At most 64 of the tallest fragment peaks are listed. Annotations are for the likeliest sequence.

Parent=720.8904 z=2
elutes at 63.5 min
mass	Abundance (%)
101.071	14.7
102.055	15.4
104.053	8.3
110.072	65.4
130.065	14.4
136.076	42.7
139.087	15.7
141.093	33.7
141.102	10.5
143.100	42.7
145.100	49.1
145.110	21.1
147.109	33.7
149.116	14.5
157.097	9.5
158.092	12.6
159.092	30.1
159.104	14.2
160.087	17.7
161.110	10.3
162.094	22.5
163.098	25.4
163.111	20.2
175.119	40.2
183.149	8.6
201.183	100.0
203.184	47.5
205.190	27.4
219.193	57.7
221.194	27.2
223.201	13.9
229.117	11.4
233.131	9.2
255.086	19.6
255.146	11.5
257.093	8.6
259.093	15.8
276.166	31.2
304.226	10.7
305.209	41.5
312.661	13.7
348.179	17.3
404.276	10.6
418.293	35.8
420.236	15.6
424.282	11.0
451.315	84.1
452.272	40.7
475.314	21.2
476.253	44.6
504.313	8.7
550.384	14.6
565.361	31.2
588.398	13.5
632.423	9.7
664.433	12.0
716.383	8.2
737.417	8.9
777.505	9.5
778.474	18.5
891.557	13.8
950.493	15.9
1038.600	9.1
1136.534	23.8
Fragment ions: 102.055: imm E | 158.092: y1-NH3 | 159.092: imm W | 175.119: y1 | 276.166: y2 | 950.493: y8
Proposed sequence: (+304.21)-WFVLDAETR
How sure: probable
Elemental formula: C60[13C]7H101N16[15N]O18
Share of listed intensity explained: 10%
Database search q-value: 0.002

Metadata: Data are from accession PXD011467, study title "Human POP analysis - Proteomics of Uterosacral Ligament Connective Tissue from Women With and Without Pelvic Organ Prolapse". Sample species: Homo sapiens. Experimental condition: material: uterosacral ligament connective tissue. Proteolysis was carried out with trypsin. Spectra from Q Exactive.